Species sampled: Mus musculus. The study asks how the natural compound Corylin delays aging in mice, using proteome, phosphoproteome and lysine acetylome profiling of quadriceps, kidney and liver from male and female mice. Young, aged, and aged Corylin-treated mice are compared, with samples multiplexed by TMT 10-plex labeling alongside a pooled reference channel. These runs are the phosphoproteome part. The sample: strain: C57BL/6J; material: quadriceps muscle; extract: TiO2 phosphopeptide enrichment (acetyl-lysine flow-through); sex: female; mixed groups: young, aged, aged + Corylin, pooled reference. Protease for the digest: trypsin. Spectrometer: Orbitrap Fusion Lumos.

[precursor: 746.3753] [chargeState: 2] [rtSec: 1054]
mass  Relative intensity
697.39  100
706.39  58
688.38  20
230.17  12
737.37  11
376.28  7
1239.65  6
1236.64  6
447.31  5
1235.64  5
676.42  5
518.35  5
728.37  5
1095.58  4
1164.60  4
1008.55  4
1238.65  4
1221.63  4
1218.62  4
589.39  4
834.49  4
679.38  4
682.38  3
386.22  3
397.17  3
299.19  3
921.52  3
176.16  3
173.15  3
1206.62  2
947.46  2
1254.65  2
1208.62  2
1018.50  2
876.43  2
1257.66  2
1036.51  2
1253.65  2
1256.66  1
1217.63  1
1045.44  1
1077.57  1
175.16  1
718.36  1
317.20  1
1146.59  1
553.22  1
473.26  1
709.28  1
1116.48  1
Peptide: [TMT6plex]-S[Phospho]SSSSASAAAK[TMT6plex] (0.95)
Mods: a TMT 6/10/11-plex tag on the N-terminus, phosphorylation on S1 and a TMT 6/10/11-plex tag on K11
Theoretical neutral mass: 1490.7383 Da
Intensity explained: 55%
Bonds covered: 9 of 10
Explained peaks: 697.39 is p-H3PO4^2+ | 230.17 is whole tag | 737.37 is p-H2O^2+ | 376.28 is y1 | 447.31 is y2 | 676.42 is y5 | 518.35 is y3 | 1095.58 is y10 | 1008.55 is y9 | 589.39 is y4 | 834.49 is y7 | 386.22 is b2-H3PO4 | 397.17 is b1 | 921.52 is y8 | 947.46 is b9-H3PO4 | 1018.50 is b10-H3PO4 | 876.43 is b8-H3PO4 | 1045.44 is b9 | 1077.57 is y10-H2O | 718.36 is b6-H3PO4 | 553.22 is b3-H2O | 473.26 is b3-H3PO4 | 1116.48 is b10